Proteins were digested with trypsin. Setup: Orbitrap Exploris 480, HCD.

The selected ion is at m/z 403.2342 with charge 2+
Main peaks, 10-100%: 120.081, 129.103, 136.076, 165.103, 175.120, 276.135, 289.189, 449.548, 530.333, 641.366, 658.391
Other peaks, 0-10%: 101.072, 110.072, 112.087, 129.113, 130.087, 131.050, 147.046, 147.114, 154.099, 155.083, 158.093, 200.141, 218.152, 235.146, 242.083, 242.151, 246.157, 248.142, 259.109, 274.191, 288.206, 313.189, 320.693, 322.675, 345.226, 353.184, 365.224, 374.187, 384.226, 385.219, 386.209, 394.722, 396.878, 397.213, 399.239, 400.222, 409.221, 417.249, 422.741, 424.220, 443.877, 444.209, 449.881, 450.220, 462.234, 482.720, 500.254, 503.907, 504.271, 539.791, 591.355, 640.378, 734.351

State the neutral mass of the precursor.
804.454 Da, calculated as (m/z − 1.00728) × 2.

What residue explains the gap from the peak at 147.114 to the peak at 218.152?
Peak-to-peak difference 71.038; matches alanine (A), residue mass 71.037.

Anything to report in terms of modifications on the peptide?
No.

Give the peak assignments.
120.081 -> Imm-F | 530.333 -> y5 | 641.366 -> y6-NH3 | 129.103 -> y1-H2O | 276.135 -> b2 | 658.391 -> y6 | 289.189 -> y3 | 147.114 -> y1 | 417.249 -> y4 | 218.152 -> y2 | 313.189 -> internal LQA | 259.109 -> b2-NH3 | 242.151 -> internal QL | 400.222 -> y4-NH3 | 130.087 -> y1-NH3 | 101.072 -> Imm-Q | 399.239 -> y4-H2O | 384.226 -> internal LQAA | 394.722 -> precursor-NH3^2 | 248.142 -> a2 | 500.254 -> b4-NH3 | 200.141 -> y2-H2O

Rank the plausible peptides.
FQLQAAK
Est. probability: 0.99
Lower-ranked matches: nothing close

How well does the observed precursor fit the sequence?
Calculated m/z 403.2320 implies an error of +5.5 ppm.

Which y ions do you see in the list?
y1, y2, y3, y4, y5 and y6.